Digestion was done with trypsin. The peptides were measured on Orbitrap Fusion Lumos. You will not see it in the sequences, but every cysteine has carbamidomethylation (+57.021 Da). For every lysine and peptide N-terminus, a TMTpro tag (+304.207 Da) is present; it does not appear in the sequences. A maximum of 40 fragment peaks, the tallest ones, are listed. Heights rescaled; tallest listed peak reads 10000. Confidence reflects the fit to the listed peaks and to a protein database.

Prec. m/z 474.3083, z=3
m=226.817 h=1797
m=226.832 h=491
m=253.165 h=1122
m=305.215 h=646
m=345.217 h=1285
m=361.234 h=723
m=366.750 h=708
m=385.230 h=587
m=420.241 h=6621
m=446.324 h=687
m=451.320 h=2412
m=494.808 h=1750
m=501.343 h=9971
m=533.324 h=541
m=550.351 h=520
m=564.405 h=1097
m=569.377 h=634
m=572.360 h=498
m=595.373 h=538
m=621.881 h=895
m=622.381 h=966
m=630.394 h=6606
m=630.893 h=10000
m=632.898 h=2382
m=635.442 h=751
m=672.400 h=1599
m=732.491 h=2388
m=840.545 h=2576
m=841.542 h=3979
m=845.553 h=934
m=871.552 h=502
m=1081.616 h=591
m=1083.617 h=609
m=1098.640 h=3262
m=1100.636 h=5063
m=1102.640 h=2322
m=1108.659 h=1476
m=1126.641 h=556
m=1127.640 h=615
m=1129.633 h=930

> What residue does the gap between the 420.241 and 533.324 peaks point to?
The spacing comes out at 113.083. That corresponds to leucine or isoleucine (L/I), residue mass 113.084.

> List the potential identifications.
DLRPALK - confident

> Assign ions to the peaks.
m/z 451.320: y1
m/z 564.405: y2
m/z 635.442: y3
m/z 732.491: y4
m/z 366.750: y4++
m/z 501.343: y6++
m/z 420.241: b1
m/z 533.324: b2
m/z 345.217: b3++
m/z 672.400: b3-NH3
m/z 385.230: b4-NH3++
m/z 305.215: cleaved tag

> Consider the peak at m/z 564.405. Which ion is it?
The ion y2 gives the peak at m/z 564.405; it corresponds to the last 2 residues (LK), charge 1+.